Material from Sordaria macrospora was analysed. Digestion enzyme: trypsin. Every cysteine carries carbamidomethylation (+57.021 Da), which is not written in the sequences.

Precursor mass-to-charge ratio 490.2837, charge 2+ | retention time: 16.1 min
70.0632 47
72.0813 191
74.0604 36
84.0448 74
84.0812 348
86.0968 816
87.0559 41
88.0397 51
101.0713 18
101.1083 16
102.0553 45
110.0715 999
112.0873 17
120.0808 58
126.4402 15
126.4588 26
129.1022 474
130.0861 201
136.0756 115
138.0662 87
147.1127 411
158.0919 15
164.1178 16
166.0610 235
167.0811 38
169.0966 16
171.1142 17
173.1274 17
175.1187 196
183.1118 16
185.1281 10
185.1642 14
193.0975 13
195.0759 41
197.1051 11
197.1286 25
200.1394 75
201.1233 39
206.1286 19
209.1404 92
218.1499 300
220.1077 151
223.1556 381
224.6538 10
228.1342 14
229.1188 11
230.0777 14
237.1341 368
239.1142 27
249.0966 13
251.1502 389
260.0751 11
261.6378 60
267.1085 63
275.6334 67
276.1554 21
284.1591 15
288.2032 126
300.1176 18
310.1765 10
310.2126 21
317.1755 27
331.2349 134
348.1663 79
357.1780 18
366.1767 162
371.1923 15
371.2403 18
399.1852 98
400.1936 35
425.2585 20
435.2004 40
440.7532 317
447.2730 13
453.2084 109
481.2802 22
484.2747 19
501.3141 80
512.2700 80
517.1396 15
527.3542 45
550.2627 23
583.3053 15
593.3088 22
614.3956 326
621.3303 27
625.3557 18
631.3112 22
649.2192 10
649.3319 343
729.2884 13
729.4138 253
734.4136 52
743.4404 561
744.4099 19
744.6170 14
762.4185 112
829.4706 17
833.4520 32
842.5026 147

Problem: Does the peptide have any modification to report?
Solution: No, none.

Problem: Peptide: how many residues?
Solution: Peptide length = 9 residues.

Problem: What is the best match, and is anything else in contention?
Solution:
  HLDSPVLAK, probability 99%

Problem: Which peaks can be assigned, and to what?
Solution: 70.0632 is immonium P, 72.0813 is immonium V, 84.0812 is immonium K-NH3, 86.0968 is immonium L/I, 88.0397 is immonium D, 101.1083 is immonium K, 110.0715 is immonium H, 129.1022 is y1-H2O, 130.0861 is y1-NH3, 147.1127 is y1, 185.1281 is internal-LA, 197.1286 is internal-PV, 200.1394 is y2-H2O, 201.1233 is y2-NH3, 218.1499 is y2, 223.1556 is a2, 229.1188 is internal-LD, 251.1502 is b2, 275.6334 is b5^2, 284.1591 is internal-SPV, 300.1176 is internal-DSP, 310.2126 is internal-PVL, 331.2349 is y3, 348.1663 is b3-H2O, 366.1767 is b3, 399.1852 is internal-DSPV, 435.2004 is b4-H2O, 453.2084 is b4, 481.2802 is precursor-H2O^2, 527.3542 is y5, 550.2627 is b5, 649.3319 is b6, 729.4138 is y7, 744.4099 is b7-H2O, 762.4185 is b7, 833.4520 is b8, 842.5026 is y8

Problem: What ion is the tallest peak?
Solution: What appears at m/z 110.0715 is immonium H, namely the immonium ion of histidine.

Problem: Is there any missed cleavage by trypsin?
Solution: None were missed.

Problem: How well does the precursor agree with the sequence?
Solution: Calc. m/z 490.2822, error +3.1 ppm.

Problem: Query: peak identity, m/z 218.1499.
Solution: m/z 218.1499 is assigned as y2, that is, the last 2 residues (AK), charge 1+.